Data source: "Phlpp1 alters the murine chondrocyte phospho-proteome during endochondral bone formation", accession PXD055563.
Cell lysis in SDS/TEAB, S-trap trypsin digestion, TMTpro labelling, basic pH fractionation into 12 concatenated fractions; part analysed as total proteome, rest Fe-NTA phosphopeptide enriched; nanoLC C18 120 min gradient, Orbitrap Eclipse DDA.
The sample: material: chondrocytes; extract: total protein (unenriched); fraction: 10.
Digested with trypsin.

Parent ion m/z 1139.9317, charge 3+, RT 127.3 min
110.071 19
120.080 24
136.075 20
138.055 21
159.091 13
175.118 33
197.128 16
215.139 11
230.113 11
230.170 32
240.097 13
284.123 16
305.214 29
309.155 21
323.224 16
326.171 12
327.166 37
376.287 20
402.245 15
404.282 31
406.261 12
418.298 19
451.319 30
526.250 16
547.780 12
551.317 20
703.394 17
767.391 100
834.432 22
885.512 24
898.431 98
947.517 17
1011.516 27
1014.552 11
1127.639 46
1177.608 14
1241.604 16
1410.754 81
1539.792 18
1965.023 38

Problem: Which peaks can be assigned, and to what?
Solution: 175.118 y1, 197.128 int VP, 215.139 int LT, 230.113 int TQ, 284.123 int PAD, 305.214 intact tag, 309.155 int PTQ-H2O, 326.171 int VEP, 327.166 int PTQ, 376.287 a1, 402.245 y3, 404.282 b1, 526.250 int PADLE, 551.317 b2, 703.394 b4-CH4SO, 767.391 b4, 834.432 b5-CH4SO, 885.512 y7, 898.431 b5, 947.517 b6-CH4SO, 1011.516 b6, 1014.552 y8, 1127.639 y9, 1177.608 b8-CH4SO, 1241.604 b8, 1410.754 y12, 1539.792 y13, 1965.023 y17

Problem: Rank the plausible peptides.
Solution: (+304.21)-VM(+15.99)SEMLTELVPTQVEPADLELLQELNR - very strong

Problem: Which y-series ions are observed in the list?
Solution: y1, y3, y7, y8, y9, y12, y13 and y17.